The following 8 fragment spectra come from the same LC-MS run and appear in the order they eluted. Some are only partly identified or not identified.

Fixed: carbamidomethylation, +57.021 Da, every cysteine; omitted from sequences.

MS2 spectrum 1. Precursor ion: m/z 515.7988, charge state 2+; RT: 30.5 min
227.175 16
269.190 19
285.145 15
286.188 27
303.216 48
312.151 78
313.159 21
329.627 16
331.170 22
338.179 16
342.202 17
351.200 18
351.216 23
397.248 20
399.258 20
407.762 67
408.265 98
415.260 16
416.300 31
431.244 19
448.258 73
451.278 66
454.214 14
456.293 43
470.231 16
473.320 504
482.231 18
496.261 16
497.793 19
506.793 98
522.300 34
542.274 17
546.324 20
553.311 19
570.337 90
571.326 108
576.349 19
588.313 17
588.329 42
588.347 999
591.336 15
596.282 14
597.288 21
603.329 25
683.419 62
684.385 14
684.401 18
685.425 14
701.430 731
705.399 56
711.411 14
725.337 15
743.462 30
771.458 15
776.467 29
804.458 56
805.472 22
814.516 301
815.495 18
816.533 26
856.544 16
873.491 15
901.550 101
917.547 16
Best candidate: ESIIDGIKR (about even, 50%) / ESLIDGIKR (about even, 50%)
Interpreted peaks (first sequence): 286.188 -> y2-NH3; 303.216 -> y2; 342.202 -> int. IID; 351.216 -> y6²⁺; 407.762 -> y7²⁺; 416.300 -> y3; 451.278 -> y8²⁺; 456.293 -> y4-NH3; 473.320 -> y4; 506.793 -> parent-H2O²⁺; 570.337 -> y5-H2O; 571.326 -> y5-NH3; 588.347 -> y5; 597.288 -> b6-H2O; 683.419 -> y6-H2O; 684.401 -> y6-NH3; 701.430 -> y6; 814.516 -> y7; 901.550 -> y8
Looks chimeric with: LIVEKPFGK/2 at m/z 515.82, with 227.175 -> b2; 448.258 -> y4; 576.349 -> y5; 705.399 -> y6; 804.458 -> y7; 917.547 -> y8

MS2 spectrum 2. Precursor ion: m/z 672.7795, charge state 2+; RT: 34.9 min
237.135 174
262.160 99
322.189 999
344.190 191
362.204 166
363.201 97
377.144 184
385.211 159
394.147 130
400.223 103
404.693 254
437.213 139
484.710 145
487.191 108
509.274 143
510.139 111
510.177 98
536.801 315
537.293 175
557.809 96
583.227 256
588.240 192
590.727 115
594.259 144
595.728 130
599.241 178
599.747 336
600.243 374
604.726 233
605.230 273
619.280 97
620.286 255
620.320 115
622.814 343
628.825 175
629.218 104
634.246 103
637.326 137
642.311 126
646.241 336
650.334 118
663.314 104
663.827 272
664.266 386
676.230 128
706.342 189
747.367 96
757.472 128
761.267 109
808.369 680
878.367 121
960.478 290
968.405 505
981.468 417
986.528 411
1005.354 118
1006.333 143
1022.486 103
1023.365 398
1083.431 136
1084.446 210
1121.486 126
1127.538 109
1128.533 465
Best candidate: FNDCHSFDFR (almost certain, 99%)
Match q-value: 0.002 | Order taken from the database: H5-S6, F9-R10
Interpreted peaks: 322.189 -> y2; 377.144 -> b3; 404.693 -> y6²⁺; 437.213 -> y3; 484.710 -> y7²⁺; 487.191 -> int. HSFD; 590.727 -> y9-NH3²⁺; 599.241 -> y9²⁺; 664.266 -> parent-NH3²⁺; 761.267 -> b6; 808.369 -> y6; 968.405 -> y7; 1005.354 -> b8-H2O; 1006.333 -> b8-NH3; 1023.365 -> b8; 1083.431 -> y8

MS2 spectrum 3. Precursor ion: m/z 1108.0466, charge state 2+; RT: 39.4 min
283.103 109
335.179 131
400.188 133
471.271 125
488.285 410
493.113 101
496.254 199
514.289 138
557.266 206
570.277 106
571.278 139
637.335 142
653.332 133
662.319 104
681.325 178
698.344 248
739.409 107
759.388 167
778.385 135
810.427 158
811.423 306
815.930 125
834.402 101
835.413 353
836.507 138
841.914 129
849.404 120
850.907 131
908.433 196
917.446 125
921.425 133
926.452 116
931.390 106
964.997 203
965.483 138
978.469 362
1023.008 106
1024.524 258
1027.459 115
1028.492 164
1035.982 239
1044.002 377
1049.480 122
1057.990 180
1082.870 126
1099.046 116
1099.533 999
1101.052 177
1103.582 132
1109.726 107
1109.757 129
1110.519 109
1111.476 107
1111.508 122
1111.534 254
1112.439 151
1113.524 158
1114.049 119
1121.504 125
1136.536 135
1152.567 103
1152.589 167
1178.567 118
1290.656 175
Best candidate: GNDGQLLHVENIDNAHNLNK (highly likely, 90%)
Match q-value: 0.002 | Order taken from the database: G1-D3, G4-L6, V9-E10, N11-I12, N14-H16, L18-K20
Interpreted peaks: 488.285 -> y4; 681.325 -> b7-NH3; 698.344 -> b7; 759.388 -> y13²⁺; 810.427 -> y7; 815.930 -> y14²⁺; 835.413 -> b8; 908.433 -> y8-NH3; 917.446 -> b9-NH3; 921.425 -> b17²⁺; 964.997 -> y17²⁺; 1099.046 -> parent-H2O²⁺; 1099.533 -> parent-NH3²⁺; 1152.567 -> y10; 1290.656 -> b12

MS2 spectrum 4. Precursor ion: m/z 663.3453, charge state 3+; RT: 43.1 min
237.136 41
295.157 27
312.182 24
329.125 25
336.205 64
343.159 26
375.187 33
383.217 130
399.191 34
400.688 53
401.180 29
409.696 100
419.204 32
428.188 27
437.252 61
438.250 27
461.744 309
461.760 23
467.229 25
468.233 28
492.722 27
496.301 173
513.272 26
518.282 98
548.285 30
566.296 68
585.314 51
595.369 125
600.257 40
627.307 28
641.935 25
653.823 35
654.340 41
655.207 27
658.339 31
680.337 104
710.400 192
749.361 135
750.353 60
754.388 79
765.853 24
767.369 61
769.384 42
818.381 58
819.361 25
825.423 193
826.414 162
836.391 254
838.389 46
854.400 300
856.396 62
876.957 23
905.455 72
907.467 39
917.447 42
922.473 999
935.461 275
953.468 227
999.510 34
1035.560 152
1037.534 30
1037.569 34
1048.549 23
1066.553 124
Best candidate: VHVTENSSVLPDDVLAHR (almost certain, 98%)
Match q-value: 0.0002 | Order taken from the database: V1-H2
Interpreted peaks: 237.136 -> b2; 295.157 -> y2-NH3; 312.182 -> y2; 336.205 -> b3; 375.187 -> b7-H2O²⁺; 383.217 -> y3; 437.252 -> b4; 461.744 -> y8²⁺; 467.229 -> int. HVTE; 468.233 -> b9-H2O²⁺; 496.301 -> y4; 518.282 -> y9²⁺; 548.285 -> b5-H2O; 566.296 -> b5; 595.369 -> y5; 680.337 -> b6; 710.400 -> y6; 749.361 -> b7-H2O; 750.353 -> b7-NH3; 767.369 -> b7; 825.423 -> y7; 836.391 -> b8-H2O; 854.400 -> b8; 905.455 -> y8-NH3; 907.467 -> b17²⁺; 922.473 -> y8; 935.461 -> b9-H2O; 953.468 -> b9; 1035.560 -> y9; 1048.549 -> b10-H2O; 1066.553 -> b10

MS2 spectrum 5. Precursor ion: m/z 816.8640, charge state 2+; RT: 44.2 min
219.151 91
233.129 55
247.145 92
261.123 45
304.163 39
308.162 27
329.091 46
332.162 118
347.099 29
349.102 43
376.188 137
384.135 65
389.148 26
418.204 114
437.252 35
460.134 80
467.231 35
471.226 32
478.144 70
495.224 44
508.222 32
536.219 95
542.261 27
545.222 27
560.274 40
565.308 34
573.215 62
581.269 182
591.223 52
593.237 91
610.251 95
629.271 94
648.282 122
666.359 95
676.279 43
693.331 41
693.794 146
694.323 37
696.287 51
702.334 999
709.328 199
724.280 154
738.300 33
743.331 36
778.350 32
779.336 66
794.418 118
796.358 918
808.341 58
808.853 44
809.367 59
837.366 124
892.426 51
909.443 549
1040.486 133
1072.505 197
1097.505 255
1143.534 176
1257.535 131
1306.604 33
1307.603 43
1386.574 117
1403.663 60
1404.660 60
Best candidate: FVECGMISQYNER (almost certain, 99%)
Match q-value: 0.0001 | Order taken from the database: E12-R13
Interpreted peaks: 219.151 -> a2; 247.145 -> b2; 304.163 -> y2; 332.162 -> int. MIS; 349.102 -> int. CGM; 376.188 -> b3; 389.148 -> int. VEC; 418.204 -> y3; 478.144 -> int. ECGM; 508.222 -> a4; 536.219 -> b4; 581.269 -> y4; 593.237 -> b5; 629.271 -> y10²⁺; 693.794 -> y11²⁺; 696.287 -> a6; 709.328 -> y5; 724.280 -> b6; 743.331 -> y12²⁺; 778.350 -> y6-H2O; 779.336 -> y6-NH3; 796.358 -> y6; 808.341 -> parent-NH3²⁺; 809.367 -> a7; 837.366 -> b7; 892.426 -> y7-NH3; 909.443 -> y7; 1040.486 -> y8; 1097.505 -> y9; 1257.535 -> y10; 1386.574 -> y11

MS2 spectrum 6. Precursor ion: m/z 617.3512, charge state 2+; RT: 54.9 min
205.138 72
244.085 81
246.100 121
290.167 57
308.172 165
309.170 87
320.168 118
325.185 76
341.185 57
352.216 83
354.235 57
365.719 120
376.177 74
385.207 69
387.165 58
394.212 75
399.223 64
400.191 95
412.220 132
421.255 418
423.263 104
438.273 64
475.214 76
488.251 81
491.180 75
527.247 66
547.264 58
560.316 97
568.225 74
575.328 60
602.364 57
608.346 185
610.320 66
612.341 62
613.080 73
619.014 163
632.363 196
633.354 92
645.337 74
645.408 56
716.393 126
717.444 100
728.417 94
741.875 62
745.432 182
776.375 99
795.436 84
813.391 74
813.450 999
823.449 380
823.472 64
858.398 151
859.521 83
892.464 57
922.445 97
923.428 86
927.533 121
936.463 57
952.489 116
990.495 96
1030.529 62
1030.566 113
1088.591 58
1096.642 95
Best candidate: HGLIPNLLGDGK (almost certain, 99%)
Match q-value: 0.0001 | Order taken from the database: G2-L3, G9-D10, G11-K12
Interpreted peaks: 290.167 -> b3-H2O; 308.172 -> b3; 325.185 -> int. IPN; 376.177 -> y4; 399.223 -> int. LLGD; 421.255 -> b4; 438.273 -> int. LIPN; 608.346 -> parent-H2O²⁺; 610.320 -> int. PNLLGD; 632.363 -> b6; 716.393 -> y7; 717.444 -> a7; 728.417 -> b7-NH3; 745.432 -> b7; 795.436 -> y8-H2O; 813.450 -> y8; 1030.566 -> b10; 1096.642 -> y11

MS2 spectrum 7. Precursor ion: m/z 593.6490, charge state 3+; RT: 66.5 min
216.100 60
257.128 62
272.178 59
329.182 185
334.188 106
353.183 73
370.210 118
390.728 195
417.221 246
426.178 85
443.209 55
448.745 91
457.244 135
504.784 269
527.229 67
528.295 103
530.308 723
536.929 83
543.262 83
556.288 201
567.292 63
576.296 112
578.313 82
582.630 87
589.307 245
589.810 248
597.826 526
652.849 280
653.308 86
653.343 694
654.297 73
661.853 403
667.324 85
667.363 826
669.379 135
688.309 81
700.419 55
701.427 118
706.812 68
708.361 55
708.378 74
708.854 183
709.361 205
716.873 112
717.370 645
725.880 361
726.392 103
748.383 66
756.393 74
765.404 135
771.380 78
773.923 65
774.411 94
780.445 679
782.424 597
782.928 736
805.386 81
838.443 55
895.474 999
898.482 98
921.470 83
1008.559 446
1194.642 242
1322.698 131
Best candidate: SQLQQWLDLHLNQR (almost certain, 99%)
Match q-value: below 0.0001 | Order taken from the database: S1-Q2, N12-R14
Interpreted peaks: 216.100 -> b2; 329.182 -> b3; 334.188 -> y5²⁺; 370.210 -> int. QLQ; 390.728 -> y6²⁺; 417.221 -> y3; 457.244 -> b4; 504.784 -> y8²⁺; 530.308 -> y4; 556.288 -> int. LQQW; 567.292 -> b5-H2O; 589.307 -> y9-NH3²⁺; 589.810 -> y9-NH3²⁺ iso1; 597.826 -> y9²⁺; 652.849 -> y10-H2O²⁺; 653.343 -> y10-NH3²⁺; 661.853 -> y10²⁺; 667.363 -> y5; 716.873 -> y11-H2O²⁺; 717.370 -> y11-NH3²⁺; 725.880 -> y11²⁺; 771.380 -> b6; 780.445 -> y6; 782.424 -> y12²⁺; 782.928 -> y12²⁺ iso1; 895.474 -> y7; 1008.559 -> y8; 1194.642 -> y9; 1322.698 -> y10

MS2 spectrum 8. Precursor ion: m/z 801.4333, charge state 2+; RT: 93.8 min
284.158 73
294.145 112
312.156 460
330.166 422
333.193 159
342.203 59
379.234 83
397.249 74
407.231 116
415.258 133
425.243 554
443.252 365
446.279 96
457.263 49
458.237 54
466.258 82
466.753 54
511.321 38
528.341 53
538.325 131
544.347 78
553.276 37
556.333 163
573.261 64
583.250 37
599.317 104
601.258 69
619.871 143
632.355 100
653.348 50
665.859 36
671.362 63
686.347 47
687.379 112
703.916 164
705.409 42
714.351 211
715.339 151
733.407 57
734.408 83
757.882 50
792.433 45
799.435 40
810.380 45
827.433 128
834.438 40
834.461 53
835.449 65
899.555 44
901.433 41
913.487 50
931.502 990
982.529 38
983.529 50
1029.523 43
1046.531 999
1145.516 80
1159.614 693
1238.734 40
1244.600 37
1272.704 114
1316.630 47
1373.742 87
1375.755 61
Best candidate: EVTIIDPTTWIWK (almost certain, 99%)
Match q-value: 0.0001 | Order taken from the database: E1-V2, W12-K13
Interpreted peaks: 312.156 -> b3-H2O; 330.166 -> b3; 333.193 -> y2; 342.203 -> int. IID; 415.258 -> a4; 425.243 -> b4-H2O; 443.252 -> b4; 446.279 -> y3; 466.258 -> y7²⁺; 528.341 -> a5; 538.325 -> b5-H2O; 556.333 -> b5; 599.317 -> int. PTTWI; 632.355 -> y4; 653.348 -> b6-H2O; 671.362 -> b6; 687.379 -> y11²⁺; 733.407 -> y5; 792.433 -> parent-H2O²⁺; 834.461 -> y6; 913.487 -> y7-H2O; 931.502 -> y7; 1046.531 -> y8; 1159.614 -> y9; 1272.704 -> y10; 1373.742 -> y11

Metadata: The sample was sourced from Adineta vaga. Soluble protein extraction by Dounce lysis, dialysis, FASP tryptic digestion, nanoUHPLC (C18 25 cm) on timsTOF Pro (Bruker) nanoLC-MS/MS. Recorded for this sample: material: whole animal soluble protein extract. Proteins were cut into peptides with trypsin. Instrument for these spectra: timsTOF Pro.